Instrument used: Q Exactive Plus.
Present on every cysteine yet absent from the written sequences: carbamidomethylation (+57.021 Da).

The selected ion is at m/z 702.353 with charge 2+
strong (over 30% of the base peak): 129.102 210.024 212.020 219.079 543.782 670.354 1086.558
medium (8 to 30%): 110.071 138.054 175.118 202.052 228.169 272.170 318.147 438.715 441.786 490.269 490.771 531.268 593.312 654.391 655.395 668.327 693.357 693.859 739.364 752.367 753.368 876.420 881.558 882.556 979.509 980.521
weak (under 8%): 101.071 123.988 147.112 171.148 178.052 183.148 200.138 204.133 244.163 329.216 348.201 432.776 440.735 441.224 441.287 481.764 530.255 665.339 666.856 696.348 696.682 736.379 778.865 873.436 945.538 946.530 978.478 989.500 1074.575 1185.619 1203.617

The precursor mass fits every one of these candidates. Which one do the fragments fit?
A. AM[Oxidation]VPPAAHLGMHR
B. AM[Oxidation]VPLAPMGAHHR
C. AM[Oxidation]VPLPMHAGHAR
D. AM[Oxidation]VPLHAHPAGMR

Pick D, AM[Oxidation]VPLHAHPAGMR. Matches (b and y ions) = 9 for A, 12 for B, 11 for C and 16 for D.

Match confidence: confident
Peak labels:
175.118 y1
531.268 y5
668.327 y6
739.364 y7
876.420 y8
438.715 y8^2
989.500 y9
1086.558 y10
543.782 y10^2
1185.619 y11
593.312 y11^2
219.079 b2
318.147 b3
665.339 b6
736.379 b7
873.436 b8
670.354 p-64^2
348.201 int PLH
110.071 imm. H